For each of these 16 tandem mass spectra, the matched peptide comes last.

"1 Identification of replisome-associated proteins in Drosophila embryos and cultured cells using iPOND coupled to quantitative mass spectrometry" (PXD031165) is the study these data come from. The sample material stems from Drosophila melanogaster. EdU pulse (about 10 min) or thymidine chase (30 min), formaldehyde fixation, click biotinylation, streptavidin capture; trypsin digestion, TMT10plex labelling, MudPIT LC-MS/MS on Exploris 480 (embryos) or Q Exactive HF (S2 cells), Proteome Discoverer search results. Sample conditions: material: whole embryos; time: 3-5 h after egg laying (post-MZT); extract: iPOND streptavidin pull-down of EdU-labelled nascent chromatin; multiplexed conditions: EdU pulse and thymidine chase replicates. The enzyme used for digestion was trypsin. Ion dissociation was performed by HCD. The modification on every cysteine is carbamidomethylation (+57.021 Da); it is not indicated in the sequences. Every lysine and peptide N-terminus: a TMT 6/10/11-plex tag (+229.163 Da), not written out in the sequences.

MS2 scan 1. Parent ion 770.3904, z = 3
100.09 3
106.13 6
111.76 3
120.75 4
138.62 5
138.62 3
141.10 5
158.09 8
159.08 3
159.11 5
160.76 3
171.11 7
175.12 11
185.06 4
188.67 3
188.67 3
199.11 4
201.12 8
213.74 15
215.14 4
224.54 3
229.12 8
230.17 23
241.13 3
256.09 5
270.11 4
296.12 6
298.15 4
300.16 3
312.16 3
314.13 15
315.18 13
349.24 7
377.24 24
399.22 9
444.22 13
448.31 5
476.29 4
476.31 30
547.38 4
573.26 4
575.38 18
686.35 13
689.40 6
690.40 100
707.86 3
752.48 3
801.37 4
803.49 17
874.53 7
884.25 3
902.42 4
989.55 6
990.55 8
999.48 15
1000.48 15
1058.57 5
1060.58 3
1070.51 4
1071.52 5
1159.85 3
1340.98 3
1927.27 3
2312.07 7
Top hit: FVVDLADSVAPTDIEEGM[Oxidation]R
ID confidence: strong, 90%
Not ruled out: -
Formula: C97[13C]4H162N23[15N]O35S
Explained intensity: 75%
Bond coverage: 8 of 18
From protein: 26S proteasome regulatory subunit 7 (Rpt1, Q7KMQ0)
Protein positions: 121-139
Neutral mass: 2308.149 Da
Order taken from the database: S8-M18
Fragment assignments: 158.09 = y1-NH3, 171.11 = internal VA, 175.12 = y1, 199.11 = internal PT, 201.12 = internal DL-CO, 229.12 = internal DL, 230.17 = tag ion, 296.12 = internal PTD-H2O, 300.16 = internal DLA, 314.13 = internal PTD, 315.18 = y3-CH4SO, 349.24 = a1, 377.24 = b1, 399.22 = internal VDLA, 444.22 = y4-CH4SO, 448.31 = a2, 476.31 = b2, 547.38 = a3, 573.26 = y5-CH4SO, 575.38 = b3, 686.35 = y6-CH4SO, 690.40 = b4, 801.37 = y15-H2O²⁺, 803.49 = b5, 874.53 = b6, 902.42 = y8-CH4SO, 989.55 = b7, 999.48 = y9-CH4SO, 1000.48 = y9-CH4SO+i, 1058.57 = b8-H2O, 1070.51 = y10-CH4SO, 1071.52 = y10-CH4SO+i

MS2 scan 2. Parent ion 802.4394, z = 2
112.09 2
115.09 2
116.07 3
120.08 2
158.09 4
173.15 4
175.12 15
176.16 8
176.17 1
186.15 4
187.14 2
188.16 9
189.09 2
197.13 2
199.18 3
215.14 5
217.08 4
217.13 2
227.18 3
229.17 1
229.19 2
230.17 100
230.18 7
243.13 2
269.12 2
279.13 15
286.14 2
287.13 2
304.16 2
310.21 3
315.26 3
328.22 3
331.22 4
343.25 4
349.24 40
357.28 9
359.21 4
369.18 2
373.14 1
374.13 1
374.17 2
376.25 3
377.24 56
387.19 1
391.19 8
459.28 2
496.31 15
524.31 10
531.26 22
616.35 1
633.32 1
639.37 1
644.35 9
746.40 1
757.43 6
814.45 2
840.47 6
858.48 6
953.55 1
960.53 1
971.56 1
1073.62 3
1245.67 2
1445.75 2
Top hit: EGDILTLLESER
ID confidence: very strong, 99%
Not ruled out: -
Formula: C66[13C]4H119N16[15N]O25
Explained intensity: 47%
Bond coverage: 9 of 11
From protein: Small ribosomal subunit protein eS28 (RpS28b, Q9W334)
Protein positions: 48-59
Neutral mass: 1602.864 Da
Order taken from the database: G2-D3, L8-E9
Fragment assignments: 112.09 = Imm-R-NH3, 158.09 = y1-NH3, 175.12 = y1, 230.17 = tag ion, 286.14 = internal GDI, 287.13 = y2-NH3, 304.16 = y2, 310.21 = internal ILT-H2O, 328.22 = internal ILT, 331.22 = a1, 359.21 = b1, 374.17 = y3-NH3, 391.19 = y3, 531.26 = b3, 616.35 = a4, 633.32 = y5, 644.35 = b4, 746.40 = y6, 757.43 = b5, 840.47 = b6-H2O, 858.48 = b6, 953.55 = b7-H2O, 960.53 = y8, 971.56 = b7, 1073.62 = y9, 1245.67 = y11

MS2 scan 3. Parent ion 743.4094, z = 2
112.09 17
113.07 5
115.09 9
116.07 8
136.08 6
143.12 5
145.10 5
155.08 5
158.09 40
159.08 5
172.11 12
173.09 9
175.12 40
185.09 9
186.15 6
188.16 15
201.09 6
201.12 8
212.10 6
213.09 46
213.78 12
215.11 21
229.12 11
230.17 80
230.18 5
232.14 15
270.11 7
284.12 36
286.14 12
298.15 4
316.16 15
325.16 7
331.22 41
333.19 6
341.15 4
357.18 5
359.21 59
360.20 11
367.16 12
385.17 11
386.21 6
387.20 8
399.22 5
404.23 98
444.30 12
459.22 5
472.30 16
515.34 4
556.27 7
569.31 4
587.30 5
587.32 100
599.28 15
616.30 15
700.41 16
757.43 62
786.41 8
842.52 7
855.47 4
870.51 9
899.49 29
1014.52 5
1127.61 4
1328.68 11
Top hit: EIDIGIPDATGR
ID confidence: very strong, 99%
Not ruled out: -
Formula: C61[13C]4H109N16[15N]O22
Explained intensity: 83%
Bond coverage: 10 of 11
Neutral mass: 1484.804 Da
Order taken from the database: P7-D8
Fragment assignments: 112.09 = Imm-R-NH3, 145.10 = internal AT-CO, 155.08 = internal AT-H2O, 158.09 = y1-NH3, 159.08 = internal TG, 173.09 = internal AT, 175.12 = y1, 185.09 = internal PD-CO, 201.12 = internal ID-CO, 213.09 = internal PD, 215.11 = y2-NH3, 229.12 = internal ID, 230.17 = tag ion, 232.14 = y2, 284.12 = internal PDA, 286.14 = internal DIG, 316.16 = y3-NH3, 331.22 = a1, 333.19 = y3, 359.21 = b1, 385.17 = internal PDAT, 386.21 = y4-H2O, 387.20 = y4-NH3, 399.22 = internal IDIG, 404.23 = y4, 444.30 = a2, 472.30 = b2, 569.31 = b3-H2O, 587.32 = b3, 599.28 = y6-NH3, 616.30 = y6, 700.41 = b4, 757.43 = b5, 786.41 = y8, 842.52 = a6, 870.51 = b6, 899.49 = y9, 1014.52 = y10, 1127.61 = y11

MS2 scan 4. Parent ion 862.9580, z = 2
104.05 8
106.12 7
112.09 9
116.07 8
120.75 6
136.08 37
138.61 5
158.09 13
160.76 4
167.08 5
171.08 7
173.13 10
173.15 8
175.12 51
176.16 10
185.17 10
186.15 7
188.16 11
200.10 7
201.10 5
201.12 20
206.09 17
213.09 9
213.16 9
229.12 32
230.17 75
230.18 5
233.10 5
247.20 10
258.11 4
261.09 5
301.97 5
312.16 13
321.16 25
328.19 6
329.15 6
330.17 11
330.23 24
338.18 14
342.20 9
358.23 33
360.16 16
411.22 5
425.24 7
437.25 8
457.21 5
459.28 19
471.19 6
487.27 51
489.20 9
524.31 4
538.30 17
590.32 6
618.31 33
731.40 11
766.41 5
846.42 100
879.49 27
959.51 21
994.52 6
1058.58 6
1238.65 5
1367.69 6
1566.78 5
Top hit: QEMIDIVETVYR
ID confidence: very strong, 99%
Not ruled out: -
Formula: C73[13C]4H126N17[15N]O24S
Explained intensity: 81%
Bond coverage: 11 of 11
From protein: Thioredoxin-like protein (Dim1, Q8SZ87)
Protein positions: 110-121
Neutral mass: 1723.901 Da
Order taken from the database: none
Fragment assignments: 104.05 = Imm-M, 112.09 = Imm-R-NH3, 136.08 = Imm-Y, 158.09 = y1-NH3, 173.13 = internal TV-CO, 175.12 = y1, 185.17 = internal IV-CO, 201.12 = internal TV, 213.16 = internal IV, 229.12 = internal ID, 230.17 = tag ion, 233.10 = internal EM-CO, 261.09 = internal EM, 312.16 = internal VET-H2O, 321.16 = y2-NH3, 328.19 = internal DIV, 330.17 = internal VET, 330.23 = a1, 338.18 = y2, 342.20 = internal IDI, 358.23 = b1, 360.16 = internal MID, 437.25 = y3, 459.28 = a2, 487.27 = b2, 489.20 = internal EMID, 538.30 = y4, 590.32 = a3, 618.31 = b3, 731.40 = b4, 766.41 = y6, 846.42 = b5, 879.49 = y7, 959.51 = b6, 994.52 = y8, 1058.58 = b7, 1238.65 = y10, 1367.69 = y11

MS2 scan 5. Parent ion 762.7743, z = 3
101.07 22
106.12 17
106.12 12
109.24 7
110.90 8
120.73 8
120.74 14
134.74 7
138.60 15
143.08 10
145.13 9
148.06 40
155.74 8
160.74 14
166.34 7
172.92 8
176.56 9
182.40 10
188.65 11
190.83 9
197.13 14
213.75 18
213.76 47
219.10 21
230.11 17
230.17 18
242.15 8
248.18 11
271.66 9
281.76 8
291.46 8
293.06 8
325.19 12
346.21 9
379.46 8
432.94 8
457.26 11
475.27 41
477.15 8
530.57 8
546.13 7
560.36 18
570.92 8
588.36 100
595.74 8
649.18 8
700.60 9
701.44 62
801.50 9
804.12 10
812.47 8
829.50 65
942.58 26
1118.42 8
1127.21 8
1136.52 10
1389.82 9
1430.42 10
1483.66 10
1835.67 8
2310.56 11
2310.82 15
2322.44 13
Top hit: TGSLLQLITTNGITQLIAAE
ID confidence: strong, 90%
Not ruled out: -
Formula: C98[13C]4H177N24[15N]O33
Explained intensity: 45%
Bond coverage: 7 of 19
From protein: Dihydropteridine reductase (Dhpr, Q9VSU6)
Protein positions: 216-235
Neutral mass: 2285.301 Da
Order taken from the database: T1-S3, I8-A18
Fragment assignments: 101.07 = Imm-Q, 148.06 = y1, 219.10 = y2, 230.17 = tag ion, 457.26 = b3-H2O, 475.27 = b3, 560.36 = a4, 588.36 = b4, 701.44 = b5, 801.50 = a6, 812.47 = b6-NH3, 829.50 = b6, 942.58 = b7

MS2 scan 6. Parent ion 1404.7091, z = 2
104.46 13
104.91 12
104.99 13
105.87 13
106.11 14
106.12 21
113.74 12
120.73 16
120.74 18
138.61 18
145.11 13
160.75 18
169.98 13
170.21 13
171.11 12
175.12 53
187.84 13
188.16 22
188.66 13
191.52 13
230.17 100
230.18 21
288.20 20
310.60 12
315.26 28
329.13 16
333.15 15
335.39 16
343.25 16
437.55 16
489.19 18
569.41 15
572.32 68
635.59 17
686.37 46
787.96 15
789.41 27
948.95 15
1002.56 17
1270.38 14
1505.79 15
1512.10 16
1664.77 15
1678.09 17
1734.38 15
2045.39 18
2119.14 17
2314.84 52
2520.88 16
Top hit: LNDNMVCSVAGITSDANVLTSELR
ID confidence: strong, 90%
Not ruled out: -
Formula: C113[13C]4H199N32[15N]O42S2
Explained intensity: 34%
Bond coverage: 6 of 23
From protein: Proteasome subunit alpha type-4 (Prosalpha3, P18053)
Protein positions: 68-91
Neutral mass: 2807.404 Da
Order taken from the database: N2-D3, M5-D15, A16-E22
Fragment assignments: 175.12 = y1, 230.17 = tag ion, 288.20 = y2, 315.26 = a1, 343.25 = b1, 572.32 = b3, 686.37 = b4, 1002.56 = y9

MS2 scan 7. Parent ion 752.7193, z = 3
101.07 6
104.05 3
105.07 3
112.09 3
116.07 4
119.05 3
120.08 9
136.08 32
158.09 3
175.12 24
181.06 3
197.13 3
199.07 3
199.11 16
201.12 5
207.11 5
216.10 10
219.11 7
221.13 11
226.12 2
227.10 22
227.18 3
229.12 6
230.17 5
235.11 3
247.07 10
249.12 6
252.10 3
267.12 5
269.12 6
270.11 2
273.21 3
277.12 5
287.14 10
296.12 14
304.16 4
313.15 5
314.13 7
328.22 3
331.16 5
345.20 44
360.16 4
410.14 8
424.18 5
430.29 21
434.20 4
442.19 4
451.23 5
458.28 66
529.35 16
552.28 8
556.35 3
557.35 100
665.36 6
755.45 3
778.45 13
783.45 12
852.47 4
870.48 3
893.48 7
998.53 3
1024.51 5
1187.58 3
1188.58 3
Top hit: DLVPESQAYMDLLTFER
ID confidence: very strong, 99%
Not ruled out: -
Formula: C98[13C]4H159N22[15N]O32S
Explained intensity: 90%
Bond coverage: 15 of 16
From protein: Brahma-associated protein of 60 kDa (Bap60, Q9VYG2)
Protein positions: 141-157
Neutral mass: 2255.136 Da
Order taken from the database: P4-E5
Fragment assignments: 101.07 = Imm-Q, 104.05 = Imm-M, 112.09 = Imm-R-NH3, 120.08 = Imm-F, 136.08 = Imm-Y, 158.09 = y1-NH3, 175.12 = y1, 197.13 = internal VP, 199.11 = internal PE-CO, 201.12 = internal DL-CO, 207.11 = internal AY-CO, 216.10 = internal SQ, 221.13 = internal TF-CO, 226.12 = y3²⁺, 227.10 = internal PE, 227.18 = internal LL, 229.12 = internal DL, 230.17 = tag ion, 235.11 = internal AY, 247.07 = internal MD, 249.12 = internal TF, 277.12 = internal FE, 287.14 = y2-NH3, 296.12 = internal PES-H2O, 304.16 = y2, 314.13 = internal PES, 328.22 = internal LLT, 345.20 = b1, 360.16 = internal MDL, 410.14 = internal YMD, 430.29 = a2, 434.20 = y3-NH3, 442.19 = internal PESQ, 451.23 = y3, 458.28 = b2, 529.35 = a3, 552.28 = y4, 557.35 = b3, 665.36 = y5, 755.45 = a5, 778.45 = y6, 783.45 = b5, 852.47 = b6-H2O, 870.48 = b6, 893.48 = y7, 998.53 = b7, 1024.51 = y8, 1187.58 = y9, 1188.58 = y9+i

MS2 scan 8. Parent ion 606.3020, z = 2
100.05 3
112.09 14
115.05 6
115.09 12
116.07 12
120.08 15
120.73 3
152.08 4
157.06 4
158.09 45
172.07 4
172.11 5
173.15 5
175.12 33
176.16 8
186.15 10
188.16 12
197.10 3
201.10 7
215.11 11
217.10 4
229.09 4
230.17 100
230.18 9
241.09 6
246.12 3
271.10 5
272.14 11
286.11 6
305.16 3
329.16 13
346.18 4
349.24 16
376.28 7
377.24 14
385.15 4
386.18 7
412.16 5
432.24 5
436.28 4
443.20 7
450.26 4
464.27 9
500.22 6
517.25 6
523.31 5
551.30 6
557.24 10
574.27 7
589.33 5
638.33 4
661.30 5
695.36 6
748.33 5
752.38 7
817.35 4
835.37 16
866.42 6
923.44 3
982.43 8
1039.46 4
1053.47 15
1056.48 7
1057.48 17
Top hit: FSSSGGGGGGGR
ID confidence: very strong, 99%
Not ruled out: -
Formula: C46[13C]4H79N16[15N]O18
Explained intensity: 67%
Bond coverage: 9 of 11
From protein: Keratin, type I cytoskeletal 9 (KRT9, P35527)
Protein positions: 35-46
Neutral mass: 1210.589 Da
Order taken from the database: none
Fragment assignments: 112.09 = Imm-R-NH3, 115.05 = internal GG, 120.08 = Imm-F, 158.09 = y1-NH3, 172.07 = internal GGG, 175.12 = y1, 215.11 = y2-NH3, 229.09 = internal GGGG, 230.17 = tag ion, 272.14 = y3-NH3, 329.16 = y4-NH3, 346.18 = y4, 349.24 = a1, 377.24 = b1, 386.18 = y5-NH3, 436.28 = a2, 443.20 = y6-NH3, 464.27 = b2, 500.22 = y7-NH3, 517.25 = y7, 523.31 = a3, 551.30 = b3, 557.24 = y8-NH3, 574.27 = y8, 638.33 = b4, 661.30 = y9, 695.36 = b5, 748.33 = y10, 752.38 = b6, 817.35 = y11-H2O, 835.37 = y11, 866.42 = b8, 923.44 = b9

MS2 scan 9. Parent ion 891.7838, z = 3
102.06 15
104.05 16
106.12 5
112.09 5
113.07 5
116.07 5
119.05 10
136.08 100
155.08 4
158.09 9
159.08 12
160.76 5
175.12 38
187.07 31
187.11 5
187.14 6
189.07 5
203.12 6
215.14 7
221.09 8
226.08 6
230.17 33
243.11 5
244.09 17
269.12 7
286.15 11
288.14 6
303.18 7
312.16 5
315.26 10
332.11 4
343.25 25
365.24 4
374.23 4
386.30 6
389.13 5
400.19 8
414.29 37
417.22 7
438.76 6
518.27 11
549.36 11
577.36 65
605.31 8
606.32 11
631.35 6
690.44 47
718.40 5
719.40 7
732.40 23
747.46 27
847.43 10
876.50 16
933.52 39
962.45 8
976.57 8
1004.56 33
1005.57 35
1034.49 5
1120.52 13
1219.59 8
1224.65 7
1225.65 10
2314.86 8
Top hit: LAYIGEGAYGMVVSADDTLTNQR
ID confidence: very strong, 99%
Not ruled out: -
Formula: C113[13C]4H186N29[15N]O39S
Explained intensity: 88%
Bond coverage: 19 of 22
Neutral mass: 2672.330 Da
Order taken from the database: Y9-G10, M11-V12, S14-A15
Fragment assignments: 102.06 = Imm-E, 104.05 = Imm-M, 112.09 = Imm-R-NH3, 136.08 = Imm-Y, 158.09 = y1-NH3, 159.08 = internal SA, 175.12 = y1, 187.07 = internal GE, 187.11 = internal VS, 187.14 = internal TL-CO, 189.07 = internal GM, 215.14 = internal TL, 221.09 = internal YG, 226.08 = internal GEG-H2O, 230.17 = tag ion, 243.11 = internal NQ, 244.09 = internal GEG, 286.15 = y2-NH3, 288.14 = internal GMV, 303.18 = y2, 315.26 = a1, 332.11 = internal DDT, 343.25 = b1, 386.30 = a2, 389.13 = internal SADD, 400.19 = y3-NH3, 414.29 = b2, 417.22 = y3, 518.27 = y4, 549.36 = a3, 577.36 = b3, 631.35 = y5, 690.44 = b4, 732.40 = y6, 747.46 = b5, 847.43 = y7, 876.50 = b6, 933.52 = b7, 962.45 = y8, 976.57 = a8, 1004.56 = b8, 1005.57 = b8+i, 1120.52 = y10, 1219.59 = y11, 1224.65 = b10, 1225.65 = b10+i

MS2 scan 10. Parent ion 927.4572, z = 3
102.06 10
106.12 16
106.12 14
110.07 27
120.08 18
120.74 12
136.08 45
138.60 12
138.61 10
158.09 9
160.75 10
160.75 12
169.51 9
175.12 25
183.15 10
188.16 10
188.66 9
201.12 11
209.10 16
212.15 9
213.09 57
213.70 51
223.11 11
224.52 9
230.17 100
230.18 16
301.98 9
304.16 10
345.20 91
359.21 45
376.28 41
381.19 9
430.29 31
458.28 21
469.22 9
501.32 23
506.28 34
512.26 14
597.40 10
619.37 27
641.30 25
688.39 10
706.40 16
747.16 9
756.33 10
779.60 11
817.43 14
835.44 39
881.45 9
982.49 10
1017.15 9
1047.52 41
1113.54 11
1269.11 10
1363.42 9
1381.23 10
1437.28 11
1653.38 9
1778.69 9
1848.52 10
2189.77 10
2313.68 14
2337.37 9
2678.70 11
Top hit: EFLSEPDLASYSVMIIDEAHER
ID confidence: very strong, 99%
Not ruled out: -
Formula: C120[13C]4H191N28[15N]O41S
Explained intensity: 44%
Bond coverage: 13 of 21
From protein: RNA helicase (l(2)37Cb, Q9VIZ3)
Protein positions: 357-378
Neutral mass: 2779.350 Da
Order taken from the database: P6-D7, L8-V13, A19-H20
Fragment assignments: 102.06 = Imm-E, 110.07 = Imm-H, 120.08 = Imm-F, 136.08 = Imm-Y, 158.09 = y1-NH3, 175.12 = y1, 230.17 = tag ion, 304.16 = y2, 359.21 = b1, 506.28 = b2, 512.26 = y4, 619.37 = b3, 641.30 = y5, 688.39 = b4-H2O, 706.40 = b4, 756.33 = y6, 817.43 = b5-H2O, 835.44 = b5, 982.49 = y8, 1047.52 = b7, 1113.54 = y9

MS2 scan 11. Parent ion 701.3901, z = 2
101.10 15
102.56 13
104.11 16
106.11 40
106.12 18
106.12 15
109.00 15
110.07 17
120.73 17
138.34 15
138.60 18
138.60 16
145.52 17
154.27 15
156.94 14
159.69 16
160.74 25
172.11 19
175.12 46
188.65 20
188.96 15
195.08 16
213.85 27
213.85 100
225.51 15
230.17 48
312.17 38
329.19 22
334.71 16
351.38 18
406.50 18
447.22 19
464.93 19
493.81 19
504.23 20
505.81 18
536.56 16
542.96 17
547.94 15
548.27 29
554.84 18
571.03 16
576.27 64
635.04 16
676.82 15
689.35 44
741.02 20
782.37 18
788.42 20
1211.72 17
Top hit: GCEIVIATPGR
ID confidence: very strong, 99%
Not ruled out: -
Formula: C57[13C]4H105N16[15N]O18S
Explained intensity: 29%
Bond coverage: 6 of 10
Neutral mass: 1400.766 Da
Order taken from the database: G1-C2, I6-T8, P9-G10
Fragment assignments: 175.12 = y1, 230.17 = tag ion, 312.17 = y3-NH3, 329.19 = y3, 447.22 = b2, 548.27 = a3, 576.27 = b3, 689.35 = b4, 788.42 = b5

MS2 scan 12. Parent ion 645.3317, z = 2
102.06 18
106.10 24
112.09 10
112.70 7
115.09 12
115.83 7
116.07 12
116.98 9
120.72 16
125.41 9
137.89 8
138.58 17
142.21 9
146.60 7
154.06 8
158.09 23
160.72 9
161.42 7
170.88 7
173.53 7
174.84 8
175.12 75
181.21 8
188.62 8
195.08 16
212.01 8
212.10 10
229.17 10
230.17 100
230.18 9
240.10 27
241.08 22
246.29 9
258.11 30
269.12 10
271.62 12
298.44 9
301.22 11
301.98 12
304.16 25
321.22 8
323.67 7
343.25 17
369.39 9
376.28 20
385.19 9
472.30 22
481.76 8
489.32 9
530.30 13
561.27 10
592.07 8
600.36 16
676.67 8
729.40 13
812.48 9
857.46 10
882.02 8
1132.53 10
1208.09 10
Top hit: LEQEQEER
ID confidence: very strong, 99%
Not ruled out: -
Formula: C50[13C]4H89N14[15N]O21
Explained intensity: 39%
Bond coverage: 7 of 7
From protein: Eukaryotic translation initiation factor 3 subunit A (eIF3a, Q9VN25)
Protein positions: 615-622
Neutral mass: 1288.649 Da
Order taken from the database: none
Fragment assignments: 102.06 = Imm-E, 112.09 = Imm-R-NH3, 158.09 = y1-NH3, 175.12 = y1, 230.17 = tag ion, 304.16 = y2, 343.25 = b1, 472.30 = b2, 561.27 = y4, 600.36 = b3, 729.40 = b4, 857.46 = b5

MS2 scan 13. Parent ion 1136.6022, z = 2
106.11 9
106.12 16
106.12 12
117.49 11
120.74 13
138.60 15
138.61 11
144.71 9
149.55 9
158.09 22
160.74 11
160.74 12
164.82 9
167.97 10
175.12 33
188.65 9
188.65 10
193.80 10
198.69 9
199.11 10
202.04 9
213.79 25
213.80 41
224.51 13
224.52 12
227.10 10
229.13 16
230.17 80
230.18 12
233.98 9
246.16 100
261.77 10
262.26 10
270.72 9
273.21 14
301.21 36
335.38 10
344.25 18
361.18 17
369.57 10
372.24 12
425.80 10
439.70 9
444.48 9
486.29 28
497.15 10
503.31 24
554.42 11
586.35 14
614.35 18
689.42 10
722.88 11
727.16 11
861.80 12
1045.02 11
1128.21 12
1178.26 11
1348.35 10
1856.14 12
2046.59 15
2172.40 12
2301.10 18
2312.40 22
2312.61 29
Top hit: AANQPESTIVVVGTVTDDAR
ID confidence: strong, 90%
Not ruled out: -
Formula: C93[13C]4H163N26[15N]O35
Explained intensity: 39%
Bond coverage: 7 of 19
From protein: Large ribosomal subunit protein eL18 (RpL18, Q9VS34)
Protein positions: 72-91
Neutral mass: 2271.190 Da
Order taken from the database: P5-D17
Fragment assignments: 158.09 = y1-NH3, 175.12 = y1, 229.13 = y2-NH3, 230.17 = tag ion, 246.16 = y2, 273.21 = a1, 301.21 = b1, 344.25 = a2, 361.18 = y3, 372.24 = b2, 486.29 = b3, 586.35 = a4, 614.35 = b4

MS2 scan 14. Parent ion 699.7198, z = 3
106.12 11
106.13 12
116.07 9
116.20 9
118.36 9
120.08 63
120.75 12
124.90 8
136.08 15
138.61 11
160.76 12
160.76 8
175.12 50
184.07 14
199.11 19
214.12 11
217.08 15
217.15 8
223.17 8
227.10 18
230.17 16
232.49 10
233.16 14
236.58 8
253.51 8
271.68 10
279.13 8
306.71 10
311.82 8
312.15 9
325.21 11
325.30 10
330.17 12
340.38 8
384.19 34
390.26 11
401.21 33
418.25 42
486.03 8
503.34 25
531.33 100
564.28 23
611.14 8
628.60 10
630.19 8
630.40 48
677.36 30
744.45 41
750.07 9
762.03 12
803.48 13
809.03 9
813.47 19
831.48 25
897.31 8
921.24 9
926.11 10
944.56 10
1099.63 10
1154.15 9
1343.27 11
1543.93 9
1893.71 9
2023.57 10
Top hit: STLVNSLFLTDLYPER
ID confidence: very strong, 99%
Not ruled out: -
Formula: C93[13C]4H154N21[15N]O29
Explained intensity: 64%
Bond coverage: 10 of 15
From protein: Septin-1 (Septin1, P42207)
Protein positions: 49-64
Neutral mass: 2096.138 Da
Order taken from the database: S1-T2, F8-D11, P14-E15
Fragment assignments: 120.08 = Imm-F, 136.08 = Imm-Y, 175.12 = y1, 199.11 = internal PE-CO, 214.12 = internal VN, 217.08 = internal TD, 227.10 = internal PE, 230.17 = tag ion, 312.15 = internal LTD-H2O, 330.17 = internal LTD, 384.19 = y3-NH3, 390.26 = a2, 401.21 = y3, 418.25 = b2, 503.34 = a3, 531.33 = b3, 564.28 = y4, 630.40 = b4, 677.36 = y5, 744.45 = b5, 803.48 = a6, 813.47 = b6-H2O, 831.48 = b6, 944.56 = b7

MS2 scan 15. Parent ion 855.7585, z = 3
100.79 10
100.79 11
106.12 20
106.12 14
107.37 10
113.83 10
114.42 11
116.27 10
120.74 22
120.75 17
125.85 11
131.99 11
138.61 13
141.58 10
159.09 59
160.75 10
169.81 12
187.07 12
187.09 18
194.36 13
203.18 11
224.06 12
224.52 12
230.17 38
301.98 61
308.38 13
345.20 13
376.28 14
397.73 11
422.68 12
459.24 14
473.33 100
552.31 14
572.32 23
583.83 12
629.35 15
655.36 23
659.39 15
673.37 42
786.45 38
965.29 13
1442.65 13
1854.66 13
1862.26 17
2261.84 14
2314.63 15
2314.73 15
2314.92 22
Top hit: DNLTLWTSDMQAEGDGEPK
ID confidence: strong, 90%
Not ruled out: -
Formula: C104[13C]8H175N25[15N]2O39S
Explained intensity: 41%
Bond coverage: 8 of 18
From protein: 14-3-3 protein epsilon (14-3-3epsilon-RD, D3DMY5)
Protein positions: 229-247
Neutral mass: 2564.254 Da
Order taken from the database: W6-D15, G16-E17
Fragment assignments: 159.09 = Imm-W, 230.17 = tag ion, 345.20 = b1, 376.28 = y1, 459.24 = b2, 473.33 = y2, 572.32 = b3, 655.36 = b4-H2O, 659.39 = y4, 673.37 = b4, 786.45 = b5

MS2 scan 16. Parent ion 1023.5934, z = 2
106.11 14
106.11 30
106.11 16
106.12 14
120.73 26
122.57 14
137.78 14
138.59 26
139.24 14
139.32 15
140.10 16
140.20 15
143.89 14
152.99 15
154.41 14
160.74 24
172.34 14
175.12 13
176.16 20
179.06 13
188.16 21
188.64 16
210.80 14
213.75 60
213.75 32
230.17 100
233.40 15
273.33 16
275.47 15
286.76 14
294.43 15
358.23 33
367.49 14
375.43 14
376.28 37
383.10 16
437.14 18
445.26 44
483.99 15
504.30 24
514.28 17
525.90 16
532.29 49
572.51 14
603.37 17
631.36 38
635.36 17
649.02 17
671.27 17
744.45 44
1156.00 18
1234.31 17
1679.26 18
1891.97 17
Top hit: QSSVLIEEEIAEIK
ID confidence: strong, 90%
Not ruled out: -
Formula: C85[13C]8H158N18[15N]2O30
Explained intensity: 34%
Bond coverage: 6 of 13
From protein: Nuclear autoantigenic sperm protein homolog (Nasp, Q9I7K6)
Protein positions: 351-364
Neutral mass: 2045.172 Da
Order taken from the database: I6-I13
Fragment assignments: 230.17 = tag ion, 358.23 = b1, 376.28 = y1, 445.26 = b2, 504.30 = a3, 514.28 = b3-H2O, 532.29 = b3, 603.37 = a4, 631.36 = b4, 744.45 = b5